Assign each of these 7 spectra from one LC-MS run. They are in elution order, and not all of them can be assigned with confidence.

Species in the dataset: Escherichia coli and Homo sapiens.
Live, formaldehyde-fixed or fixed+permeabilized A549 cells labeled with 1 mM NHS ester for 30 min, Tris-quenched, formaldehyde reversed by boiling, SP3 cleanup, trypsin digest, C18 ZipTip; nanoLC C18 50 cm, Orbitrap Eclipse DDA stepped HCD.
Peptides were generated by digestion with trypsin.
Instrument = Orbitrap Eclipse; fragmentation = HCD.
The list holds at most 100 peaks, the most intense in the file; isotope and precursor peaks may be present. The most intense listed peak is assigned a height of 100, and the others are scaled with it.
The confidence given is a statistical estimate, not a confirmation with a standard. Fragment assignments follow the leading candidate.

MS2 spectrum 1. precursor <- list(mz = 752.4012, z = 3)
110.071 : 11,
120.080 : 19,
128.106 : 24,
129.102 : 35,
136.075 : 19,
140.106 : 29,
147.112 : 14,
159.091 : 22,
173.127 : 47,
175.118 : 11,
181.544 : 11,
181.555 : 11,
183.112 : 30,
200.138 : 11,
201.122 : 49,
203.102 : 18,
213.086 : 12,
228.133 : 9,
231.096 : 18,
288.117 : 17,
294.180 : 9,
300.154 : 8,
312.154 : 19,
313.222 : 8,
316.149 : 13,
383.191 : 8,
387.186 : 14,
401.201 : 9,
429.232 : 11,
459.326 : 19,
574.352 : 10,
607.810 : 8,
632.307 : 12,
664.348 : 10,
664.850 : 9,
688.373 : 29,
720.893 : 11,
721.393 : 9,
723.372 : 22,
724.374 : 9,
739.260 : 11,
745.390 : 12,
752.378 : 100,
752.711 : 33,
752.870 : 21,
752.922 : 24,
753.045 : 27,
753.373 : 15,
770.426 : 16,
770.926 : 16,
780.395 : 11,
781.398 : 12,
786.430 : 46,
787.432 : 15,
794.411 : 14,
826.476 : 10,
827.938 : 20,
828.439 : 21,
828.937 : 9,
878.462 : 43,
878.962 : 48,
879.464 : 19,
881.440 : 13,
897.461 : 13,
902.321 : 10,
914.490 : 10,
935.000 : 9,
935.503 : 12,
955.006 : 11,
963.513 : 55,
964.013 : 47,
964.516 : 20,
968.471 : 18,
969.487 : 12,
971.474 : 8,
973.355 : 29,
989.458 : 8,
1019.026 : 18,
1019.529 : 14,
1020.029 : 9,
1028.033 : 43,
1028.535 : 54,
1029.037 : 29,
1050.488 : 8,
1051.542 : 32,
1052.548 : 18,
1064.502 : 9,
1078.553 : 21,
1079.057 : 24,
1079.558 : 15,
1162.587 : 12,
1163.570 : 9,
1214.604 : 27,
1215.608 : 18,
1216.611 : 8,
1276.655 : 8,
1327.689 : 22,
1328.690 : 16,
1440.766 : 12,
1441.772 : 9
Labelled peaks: 147.112 = y1 +K, 459.326 = y3 +KK[Propionyl], 574.352 = y4 +D, 786.430 = y6 +PD, 914.490 = y7 +Q, 1051.542 = y8 +H, 1214.604 = y9 +Y, 607.810 = y9^2, 1327.689 = y10 +L, 664.348 = y10^2, 1440.766 = y11 +I, 720.893 = y11^2, 770.426 = y12^2 +V, 827.938 = y13^2 +D, 878.462 = y14^2 +T, 935.000 = y15^2 +L, 963.513 = y16^2 +G, 1028.033 = y17^2 +E, 1078.553 = y18^2 +T, 201.122 = b2 +VT, 387.186 = b4 +EG, 129.102 = y1-H2O, 313.222 = y2-H2O, 897.461 = y7-NH3, 955.006 = y16-NH3^2, 1019.026 = y17-H2O^2, 183.112 = b2-H2O, 312.154 = b3-H2O, 173.127 = a2, 203.102 = int(TE-CO), 213.086 = int(PD), 231.096 = int(TE), 288.117 = int(TEG), 300.154 = int(EGL), 316.149 = int(TDV), 401.201 = int(TEGL), 429.232 = int(LTDV), 110.071 = imm(H), 136.075 = imm(Y), 664.850 = y10^2 13C, 721.393 = y11^2 13C, 770.926 = y12^2 13C, 787.432 = y6 13C, 828.439 = y13^2 13C, 828.937 = y13^2 13C2, 878.962 = y14^2 13C, 879.464 = y14^2 13C2, 935.503 = y15^2 13C, 964.013 = y16^2 13C, 964.516 = y16^2 13C2, 1019.529 = y17-H2O^2 13C, 1020.029 = y17-H2O^2 13C2, 1028.535 = y17^2 13C, 1029.037 = y17^2 13C2, 1052.548 = y8 13C, 1079.057 = y18^2 13C, 1079.558 = y18^2 13C2, 1215.608 = y9 13C, 1216.611 = y9 13C2, 1328.690 = y10 13C, 1441.772 = y11 13C
Sequences that fit:
1. VTEGLTDVILYHQPDDKK[Propionyl]K [0.65]
2. VTEGLTDVILYHQPDDK[Propionyl]KK [0.25]
Same sequence; the site is what is uncertain.
Protein match: Heterogeneous nuclear ribonucleoprotein Q (SYNCRIP, O60506)

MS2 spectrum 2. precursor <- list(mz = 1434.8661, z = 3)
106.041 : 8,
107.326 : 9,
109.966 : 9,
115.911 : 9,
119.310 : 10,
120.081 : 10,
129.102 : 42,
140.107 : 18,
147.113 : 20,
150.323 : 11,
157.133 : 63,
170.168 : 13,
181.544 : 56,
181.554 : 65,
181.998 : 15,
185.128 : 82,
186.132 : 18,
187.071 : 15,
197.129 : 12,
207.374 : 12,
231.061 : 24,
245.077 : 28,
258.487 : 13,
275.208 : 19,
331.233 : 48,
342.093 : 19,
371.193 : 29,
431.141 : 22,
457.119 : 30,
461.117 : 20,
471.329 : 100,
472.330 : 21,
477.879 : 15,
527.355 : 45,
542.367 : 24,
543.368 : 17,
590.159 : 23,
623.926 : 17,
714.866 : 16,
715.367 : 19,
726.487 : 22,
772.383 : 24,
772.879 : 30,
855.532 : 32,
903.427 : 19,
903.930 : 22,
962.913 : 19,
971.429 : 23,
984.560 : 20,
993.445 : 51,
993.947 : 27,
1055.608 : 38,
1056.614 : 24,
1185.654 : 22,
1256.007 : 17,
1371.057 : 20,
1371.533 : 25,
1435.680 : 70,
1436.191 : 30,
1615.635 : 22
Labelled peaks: 147.113 = y1 +K, 275.208 = y2 +K, 471.329 = y4 +PV, 542.367 = y5 +A, 726.487 = y6 +K[Propionyl], 855.532 = y7 +E, 1055.608 = y9 +AE, 714.866 = y12^2 +DEE, 772.383 = y13^2 +D, 903.427 = y15^2 +DF, 185.128 = b2 +LA, 371.193 = b4 +AD, 129.102 = y1-H2O, 157.133 = a2, 431.141 = int(ADED), 461.117 = int(DDDD), 120.081 = imm(F), 186.132 = b2 13C, 472.330 = y4 13C, 543.368 = y5 13C, 715.367 = y12^2 13C, 772.879 = y13^2 13C, 903.930 = y15^2 13C, 1056.614 = y9 13C
Sequences that fit:
1. LAADEDDDDDDEEDDDEDDDDDDFDDEEAEEK[Propionyl]APVKK [0.40]

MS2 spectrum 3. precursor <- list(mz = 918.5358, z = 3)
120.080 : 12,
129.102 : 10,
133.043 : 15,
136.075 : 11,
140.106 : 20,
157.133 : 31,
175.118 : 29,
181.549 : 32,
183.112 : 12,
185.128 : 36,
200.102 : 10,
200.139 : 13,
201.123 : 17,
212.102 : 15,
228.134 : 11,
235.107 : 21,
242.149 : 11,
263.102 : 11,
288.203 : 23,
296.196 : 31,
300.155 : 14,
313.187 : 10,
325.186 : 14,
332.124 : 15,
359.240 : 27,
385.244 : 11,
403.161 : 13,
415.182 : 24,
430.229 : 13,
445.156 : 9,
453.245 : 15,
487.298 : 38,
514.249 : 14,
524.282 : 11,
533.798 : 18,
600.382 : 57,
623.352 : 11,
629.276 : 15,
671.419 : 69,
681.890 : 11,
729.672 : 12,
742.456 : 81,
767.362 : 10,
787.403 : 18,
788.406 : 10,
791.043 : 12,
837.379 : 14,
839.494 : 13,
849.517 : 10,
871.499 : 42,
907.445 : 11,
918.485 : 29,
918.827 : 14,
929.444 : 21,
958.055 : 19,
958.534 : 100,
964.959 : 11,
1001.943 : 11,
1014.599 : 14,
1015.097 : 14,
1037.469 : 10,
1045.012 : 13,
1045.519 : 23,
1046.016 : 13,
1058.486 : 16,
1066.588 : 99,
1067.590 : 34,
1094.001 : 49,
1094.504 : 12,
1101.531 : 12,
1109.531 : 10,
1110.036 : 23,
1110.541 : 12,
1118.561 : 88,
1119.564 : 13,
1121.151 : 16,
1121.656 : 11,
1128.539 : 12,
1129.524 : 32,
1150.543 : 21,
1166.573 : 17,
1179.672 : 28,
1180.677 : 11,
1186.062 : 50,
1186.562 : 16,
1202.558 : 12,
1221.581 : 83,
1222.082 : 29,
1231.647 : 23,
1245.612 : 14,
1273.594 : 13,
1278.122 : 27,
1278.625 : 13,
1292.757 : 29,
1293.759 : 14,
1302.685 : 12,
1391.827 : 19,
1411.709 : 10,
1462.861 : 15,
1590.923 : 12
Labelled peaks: 1066.588 = y8, 533.798 = y8^2, 1179.672 = y9 +L, 1292.757 = y10 +L, 1391.827 = y11 +V, 1462.861 = y12 +A, 1590.923 = y13 +Q, 958.055 = y16^2 +PNI, 1014.599 = y17^2 +L, 1121.151 = y20^2 +GGV, 201.123 = b2 +VT, 385.244 = b4 +IA, 839.494 = b9, 129.102 = y1-H2O, 183.112 = b2-H2O, 296.196 = b3-H2O, 1015.097 = y17^2 13C, 1067.590 = y8 13C, 1121.656 = y20^2 13C, 1180.677 = y9 13C, 1293.759 = y10 13C
Sequences that fit:
1. VTIAQGGVLPNIQAVLLPK[Propionyl]K[Propionyl]TESHK [0.90]
Chemical formula: C125H213N33O36
Precursor mass error: +0.2 ppm
Order not fixed by the main ion series: V1-T2, I3-A4, G6-V8, P10-I12, P18-K25

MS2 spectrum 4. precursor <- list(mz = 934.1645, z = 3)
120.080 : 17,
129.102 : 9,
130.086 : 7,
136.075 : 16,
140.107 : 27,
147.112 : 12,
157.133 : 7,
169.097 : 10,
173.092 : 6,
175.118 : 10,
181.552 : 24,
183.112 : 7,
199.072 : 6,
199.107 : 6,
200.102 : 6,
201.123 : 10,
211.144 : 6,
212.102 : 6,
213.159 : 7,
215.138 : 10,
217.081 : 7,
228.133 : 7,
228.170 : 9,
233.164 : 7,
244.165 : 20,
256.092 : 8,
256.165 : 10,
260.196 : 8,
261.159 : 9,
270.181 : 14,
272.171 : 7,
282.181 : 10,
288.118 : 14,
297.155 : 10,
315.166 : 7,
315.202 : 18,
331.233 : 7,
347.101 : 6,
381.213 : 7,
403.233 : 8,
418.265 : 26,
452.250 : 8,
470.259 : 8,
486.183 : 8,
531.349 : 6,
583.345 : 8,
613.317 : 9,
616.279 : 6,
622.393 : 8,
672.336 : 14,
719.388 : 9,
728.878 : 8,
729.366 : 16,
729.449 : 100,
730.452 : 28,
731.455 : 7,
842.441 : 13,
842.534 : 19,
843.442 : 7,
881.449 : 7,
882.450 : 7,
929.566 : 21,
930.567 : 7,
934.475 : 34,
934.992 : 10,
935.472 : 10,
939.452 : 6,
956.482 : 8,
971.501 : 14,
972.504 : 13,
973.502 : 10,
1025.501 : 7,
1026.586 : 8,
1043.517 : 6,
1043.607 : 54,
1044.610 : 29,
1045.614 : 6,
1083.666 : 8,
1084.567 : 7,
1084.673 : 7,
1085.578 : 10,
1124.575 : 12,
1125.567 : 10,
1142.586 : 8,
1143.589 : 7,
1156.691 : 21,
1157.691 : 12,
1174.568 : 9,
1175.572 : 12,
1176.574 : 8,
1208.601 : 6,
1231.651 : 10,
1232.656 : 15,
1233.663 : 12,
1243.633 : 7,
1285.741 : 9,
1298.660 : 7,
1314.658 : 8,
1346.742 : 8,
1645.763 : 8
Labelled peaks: 147.112 = y1 +K, 244.165 = y2 +P, 315.202 = y3 +A, 971.501 = y9, 1231.651 = y11 +FI, 1175.572 = b10, 672.336 = b12^2 +PA, 728.878 = b13^2 +I, 1243.633 = b22^2, 129.102 = y1-H2O, 130.086 = y1-NH3, 183.112 = b2-NH3, 1142.586 = b20-H2O^2, 120.080 = imm(F), 972.504 = y9 13C, 973.502 = y9 13C2, 1176.574 = b10 13C
Sequences that fit:
1. KAFEEAEK[Carbamidomethyl]NAPAIIFIDELDAIAPK [0.25]

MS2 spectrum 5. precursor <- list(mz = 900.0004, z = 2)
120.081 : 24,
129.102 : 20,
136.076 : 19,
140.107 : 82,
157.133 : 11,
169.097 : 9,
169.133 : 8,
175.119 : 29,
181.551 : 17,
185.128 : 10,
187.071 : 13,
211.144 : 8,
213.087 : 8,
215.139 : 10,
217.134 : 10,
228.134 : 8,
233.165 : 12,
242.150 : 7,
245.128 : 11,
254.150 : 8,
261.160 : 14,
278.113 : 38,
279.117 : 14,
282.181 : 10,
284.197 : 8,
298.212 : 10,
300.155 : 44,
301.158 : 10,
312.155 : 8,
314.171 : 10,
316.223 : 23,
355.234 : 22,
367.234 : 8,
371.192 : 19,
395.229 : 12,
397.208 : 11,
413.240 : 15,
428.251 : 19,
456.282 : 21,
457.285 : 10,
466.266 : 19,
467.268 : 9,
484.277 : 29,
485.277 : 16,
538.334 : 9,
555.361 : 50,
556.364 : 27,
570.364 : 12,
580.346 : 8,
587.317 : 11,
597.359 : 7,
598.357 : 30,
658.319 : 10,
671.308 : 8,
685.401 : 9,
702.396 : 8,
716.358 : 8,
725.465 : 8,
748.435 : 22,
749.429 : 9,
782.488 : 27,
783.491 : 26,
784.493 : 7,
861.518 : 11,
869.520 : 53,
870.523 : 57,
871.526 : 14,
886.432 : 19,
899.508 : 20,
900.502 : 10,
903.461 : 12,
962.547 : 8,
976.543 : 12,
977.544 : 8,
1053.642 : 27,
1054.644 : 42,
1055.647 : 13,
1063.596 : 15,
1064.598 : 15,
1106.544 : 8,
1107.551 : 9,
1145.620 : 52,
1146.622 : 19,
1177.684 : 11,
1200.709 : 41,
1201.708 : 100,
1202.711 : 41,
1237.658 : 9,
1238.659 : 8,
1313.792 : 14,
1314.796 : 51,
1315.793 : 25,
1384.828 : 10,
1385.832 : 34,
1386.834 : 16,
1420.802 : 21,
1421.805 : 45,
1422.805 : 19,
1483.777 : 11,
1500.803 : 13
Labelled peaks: 316.223 = y2 +K[Propionyl]L, 1500.803 = y13, 428.251 = b4, 598.357 = b6 +GI, 1483.777 = b14, 298.212 = y2-H2O, 413.240 = y3-H2O, 282.181 = b3-NH3, 580.346 = b6-H2O, 748.435 = b8-H2O, 861.518 = b9-H2O, 976.543 = b10-H2O, 1237.658 = b12-H2O, 570.364 = a6, 120.081 = imm(F), 977.544 = b10-H2O 13C, 1238.659 = b12-H2O 13C
Sequences that fit:
1. GLKEGIPALDNFLDK[Propionyl]L [0.40]

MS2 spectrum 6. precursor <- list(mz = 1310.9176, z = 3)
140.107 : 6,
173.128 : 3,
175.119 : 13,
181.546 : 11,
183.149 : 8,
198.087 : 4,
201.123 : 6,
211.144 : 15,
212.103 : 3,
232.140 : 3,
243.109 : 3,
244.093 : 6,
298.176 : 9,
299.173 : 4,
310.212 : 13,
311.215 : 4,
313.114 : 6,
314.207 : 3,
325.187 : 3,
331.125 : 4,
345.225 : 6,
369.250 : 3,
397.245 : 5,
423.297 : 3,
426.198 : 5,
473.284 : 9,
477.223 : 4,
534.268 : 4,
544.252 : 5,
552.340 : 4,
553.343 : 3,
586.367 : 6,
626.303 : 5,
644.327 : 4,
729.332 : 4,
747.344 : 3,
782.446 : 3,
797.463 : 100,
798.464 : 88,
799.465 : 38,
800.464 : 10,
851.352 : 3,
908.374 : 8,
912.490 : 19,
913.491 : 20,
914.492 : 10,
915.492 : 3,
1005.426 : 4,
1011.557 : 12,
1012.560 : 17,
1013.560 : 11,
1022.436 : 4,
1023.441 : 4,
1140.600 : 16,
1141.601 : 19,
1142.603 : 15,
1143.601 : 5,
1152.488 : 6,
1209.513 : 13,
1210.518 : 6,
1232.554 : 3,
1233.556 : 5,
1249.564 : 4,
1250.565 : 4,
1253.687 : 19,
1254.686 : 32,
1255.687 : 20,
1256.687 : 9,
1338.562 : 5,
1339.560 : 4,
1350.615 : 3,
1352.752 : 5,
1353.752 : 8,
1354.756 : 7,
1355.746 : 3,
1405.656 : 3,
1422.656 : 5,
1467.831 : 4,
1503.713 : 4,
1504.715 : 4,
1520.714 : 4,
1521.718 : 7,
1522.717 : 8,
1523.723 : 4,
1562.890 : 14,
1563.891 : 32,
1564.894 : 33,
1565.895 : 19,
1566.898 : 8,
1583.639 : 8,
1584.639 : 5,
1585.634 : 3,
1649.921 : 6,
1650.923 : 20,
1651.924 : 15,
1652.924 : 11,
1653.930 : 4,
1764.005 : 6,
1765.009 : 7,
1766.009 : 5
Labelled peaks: 175.119 = y1 +R, 232.140 = y2 +G, 477.223 = y4 +NM, 851.352 = y8, 908.374 = y9 +G, 1152.488 = y11 +PF, 1209.513 = y12 +G, 1338.562 = y13 +E, 1583.639 = y16 +GGM, 1250.565 = y24^2, 626.303 = b7-NH3, 1210.518 = y12 13C, 1339.560 = y13 13C, 1584.639 = y16 13C, 1585.634 = y16 13C2
Sequences that fit:
1. GIGMGNIGPAGMGMEGIGFGINK[Propionyl]MGGMEGPFGGGMENMGR isolated at M+1 [0.40]

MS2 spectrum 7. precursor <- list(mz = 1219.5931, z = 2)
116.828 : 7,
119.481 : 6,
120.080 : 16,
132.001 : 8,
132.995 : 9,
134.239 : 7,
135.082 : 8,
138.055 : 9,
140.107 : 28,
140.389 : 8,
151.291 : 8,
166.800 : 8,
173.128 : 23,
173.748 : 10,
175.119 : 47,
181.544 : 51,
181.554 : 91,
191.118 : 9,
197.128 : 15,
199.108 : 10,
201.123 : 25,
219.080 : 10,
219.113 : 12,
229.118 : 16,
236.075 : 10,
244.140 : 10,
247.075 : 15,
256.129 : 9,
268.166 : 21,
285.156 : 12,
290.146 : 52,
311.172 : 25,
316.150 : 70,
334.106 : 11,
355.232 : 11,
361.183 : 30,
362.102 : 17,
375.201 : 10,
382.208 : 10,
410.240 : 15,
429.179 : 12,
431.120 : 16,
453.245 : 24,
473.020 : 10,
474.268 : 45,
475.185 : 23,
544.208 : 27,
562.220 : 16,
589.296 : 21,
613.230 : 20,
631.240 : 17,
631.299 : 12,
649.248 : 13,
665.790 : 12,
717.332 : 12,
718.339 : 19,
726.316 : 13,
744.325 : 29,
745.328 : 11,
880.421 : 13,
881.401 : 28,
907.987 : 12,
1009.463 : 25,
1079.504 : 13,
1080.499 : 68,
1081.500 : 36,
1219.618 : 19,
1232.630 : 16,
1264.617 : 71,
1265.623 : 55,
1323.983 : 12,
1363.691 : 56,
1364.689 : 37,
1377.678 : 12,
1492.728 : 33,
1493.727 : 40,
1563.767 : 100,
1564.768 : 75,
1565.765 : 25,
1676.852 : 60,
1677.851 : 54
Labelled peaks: 175.119 = y1 +R, 880.421 = y7, 1079.504 = y9 +AQ, 1264.617 = y10 +K[Carbamidomethyl], 1363.691 = y11 +V, 1492.728 = y12 +E, 1563.767 = y13 +A, 1676.852 = y14 +I, 201.123 = b2 +SL, 316.150 = b3 +D, 562.220 = b5 +MD, 649.248 = b6 +S, 429.179 = b4-H2O, 544.208 = b5-H2O, 631.240 = b6-H2O, 744.325 = b7-H2O, 173.128 = a2, 334.106 = int(MDS), 362.102 = int(DMD), 475.185 = int(LDMD), 745.328 = b7-H2O 13C, 1265.623 = y10 13C, 1364.689 = y11 13C, 1493.727 = y12 13C, 1564.768 = y13 13C, 1565.765 = y13 13C2, 1677.851 = y14 13C
Sequences that fit:
1. SLDMDSIIAEVK[Carbamidomethyl]AQYEDIANR [0.90]
Chemical formula: C103H168N28O38S
Precursor mass error: -3.2 ppm
Protein match: Keratin, type II cytoskeletal 8 (KRT8, P05787)
Order not fixed by the main ion series: S1-L2, M4-D5, A13-Q14, Y15-N20